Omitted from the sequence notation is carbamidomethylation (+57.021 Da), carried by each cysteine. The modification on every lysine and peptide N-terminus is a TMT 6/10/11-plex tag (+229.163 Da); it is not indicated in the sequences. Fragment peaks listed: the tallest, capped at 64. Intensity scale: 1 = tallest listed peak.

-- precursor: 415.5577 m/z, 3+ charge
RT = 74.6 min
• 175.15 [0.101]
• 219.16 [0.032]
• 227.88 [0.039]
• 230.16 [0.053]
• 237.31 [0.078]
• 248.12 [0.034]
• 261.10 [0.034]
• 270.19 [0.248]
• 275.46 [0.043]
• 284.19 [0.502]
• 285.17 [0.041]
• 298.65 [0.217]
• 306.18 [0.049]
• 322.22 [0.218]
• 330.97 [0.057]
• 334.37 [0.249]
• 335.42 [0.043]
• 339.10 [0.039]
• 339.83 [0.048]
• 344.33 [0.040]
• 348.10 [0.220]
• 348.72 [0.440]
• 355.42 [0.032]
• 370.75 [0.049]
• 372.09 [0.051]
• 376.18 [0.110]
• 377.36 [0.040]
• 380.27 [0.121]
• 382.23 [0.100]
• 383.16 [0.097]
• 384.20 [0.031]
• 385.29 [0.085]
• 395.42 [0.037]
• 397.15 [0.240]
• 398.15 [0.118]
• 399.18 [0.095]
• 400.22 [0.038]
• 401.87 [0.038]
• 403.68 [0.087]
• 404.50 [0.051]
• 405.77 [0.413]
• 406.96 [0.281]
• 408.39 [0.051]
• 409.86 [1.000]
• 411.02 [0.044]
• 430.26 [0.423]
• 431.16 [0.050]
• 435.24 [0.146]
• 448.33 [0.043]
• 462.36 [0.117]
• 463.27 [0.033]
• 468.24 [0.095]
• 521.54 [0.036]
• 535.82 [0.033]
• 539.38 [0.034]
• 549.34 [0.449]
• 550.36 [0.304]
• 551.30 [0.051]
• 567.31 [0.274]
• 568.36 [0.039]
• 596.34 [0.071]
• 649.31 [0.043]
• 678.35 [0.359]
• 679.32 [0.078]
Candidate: AEHENLFR (confidence 0.99)
PTMs: only the fixed ones | Error: +0.0 ppm | Intensity explained: 54% | Cleavages seen: 6 of 7 | Protein: Partitioning defective 3 homolog (PARD3, Q8TEW0) | Protein's organism: Homo sapiens | Observed mass: 1243.651 Da | Order not shown by the fragments: A1-E2
Peak assignments:
• 175.15 [0.101] <y(1)>
• 219.16 [0.032] <?>
• 227.88 [0.039] <?>
• 230.16 [0.053] <?>
• 237.31 [0.078] <?>
• 248.12 [0.034] <?>
• 261.10 [0.034] <?>
• 270.19 [0.248] <?>
• 275.46 [0.043] <?>
• 284.19 [0.502] <b(3)^2+>
• 285.17 [0.041] <?>
• 298.65 [0.217] <?>
• 306.18 [0.049] <?>
• 322.22 [0.218] <y(2)>
• 330.97 [0.057] <?>
• 334.37 [0.249] <?>
• 335.42 [0.043] <?>
• 339.10 [0.039] <?>
• 339.83 [0.048] <?>
• 344.33 [0.040] <?>
• 348.10 [0.220] <?>
• 348.72 [0.440] <b(4)^2+>
• 355.42 [0.032] <?>
• 370.75 [0.049] <?>
• 372.09 [0.051] <?>
• 376.18 [0.110] <?>
• 377.36 [0.040] <?>
• 380.27 [0.121] <?>
• 382.23 [0.100] <?>
• 383.16 [0.097] <?>
• 384.20 [0.031] <?>
• 385.29 [0.085] <?>
• 395.42 [0.037] <?>
• 397.15 [0.240] <?>
• 398.15 [0.118] <?>
• 399.18 [0.095] <?>
• 400.22 [0.038] <?>
• 401.87 [0.038] <?>
• 403.68 [0.087] <?>
• 404.50 [0.051] <?>
• 405.77 [0.413] <b(5)^2+>
• 406.96 [0.281] <?>
• 408.39 [0.051] <?>
• 409.86 [1.000] <p-H2O^3+>
• 411.02 [0.044] <?>
• 430.26 [0.423] <b(2)>
• 431.16 [0.050] <b(2) 13C>
• 435.24 [0.146] <y(3)>
• 448.33 [0.043] <?>
• 462.36 [0.117] <b(6)^2+>
• 463.27 [0.033] <?>
• 468.24 [0.095] <?>
• 521.54 [0.036] <?>
• 535.82 [0.033] <b(7)^2+>
• 539.38 [0.034] <a(3)>
• 549.34 [0.449] <y(4)>
• 550.36 [0.304] <?>
• 551.30 [0.051] <?>
• 567.31 [0.274] <b(3)>
• 568.36 [0.039] <b(3) 13C>
• 596.34 [0.071] <?>
• 649.31 [0.043] <?>
• 678.35 [0.359] <y(5)>
• 679.32 [0.078] <y(5) 13C>

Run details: The sample was sourced from Homo sapiens. The proteins underwent trypsin digestion. Which instrument and fragmentation? Orbitrap Fusion and CID. Fragments were measured at unit resolution, so match them within 0.5 m/z.